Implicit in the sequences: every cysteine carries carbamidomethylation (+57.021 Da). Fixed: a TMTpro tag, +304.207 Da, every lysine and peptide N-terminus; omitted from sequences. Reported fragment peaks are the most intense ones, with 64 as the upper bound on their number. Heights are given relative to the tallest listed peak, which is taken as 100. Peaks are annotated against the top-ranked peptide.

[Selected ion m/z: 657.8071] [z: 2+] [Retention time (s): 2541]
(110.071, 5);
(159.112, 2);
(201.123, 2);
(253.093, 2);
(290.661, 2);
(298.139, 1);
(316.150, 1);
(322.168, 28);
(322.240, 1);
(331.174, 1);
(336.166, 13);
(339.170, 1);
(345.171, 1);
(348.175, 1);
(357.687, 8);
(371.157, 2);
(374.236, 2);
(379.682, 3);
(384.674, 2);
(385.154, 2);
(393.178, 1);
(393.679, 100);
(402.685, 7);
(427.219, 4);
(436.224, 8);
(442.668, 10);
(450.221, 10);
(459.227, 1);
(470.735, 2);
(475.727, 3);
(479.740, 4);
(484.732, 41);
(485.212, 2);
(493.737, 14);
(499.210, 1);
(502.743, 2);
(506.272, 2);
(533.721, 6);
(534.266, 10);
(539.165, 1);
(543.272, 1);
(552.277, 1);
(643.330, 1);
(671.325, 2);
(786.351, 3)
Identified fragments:
imm H 110.071
int. LS 201.123
int. HD 253.093
int. DLS-H2O 298.139
int. DLS 316.150
b4-H3PO4++ 393.679
b4++ 442.668
b5-H3PO4++ 450.221
b6-H3PO4++ 493.737
b5++ 499.210
b6-H2O++ 533.721
b2-H3PO4 534.266
b7-H3PO4++ 543.272
b3-H3PO4 671.325
b4-H3PO4 786.351
Possible identities:
  S(+79.97)CHDLSVL	very high
Molecular formula: C46[13C]7H89N12[15N]2O20PS | Calculated mass: 1313.6011 Da | Precursor error: -1.1 ppm | Observed mass: 1313.600 Da | Residues the ladder does not order: S1-D4, S6-L8

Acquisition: The material is from Homo sapiens. The study asks how inhibition of Aurora kinase B with barasertib changes protein phosphorylation in wild-type and Cdh1 mutant RPE1 cells. Conditions were multiplexed with TMT16 labelling, and phosphopeptides were enriched and analysed; both runs hold the pooled labelled mix. Sample conditions: strain: RPE1; material: cells; tmt mix: wild type and Cdh1 mutant, barasertib and untreated. The digestion used trypsin. Run on Orbitrap Eclipse, fragmented with HCD.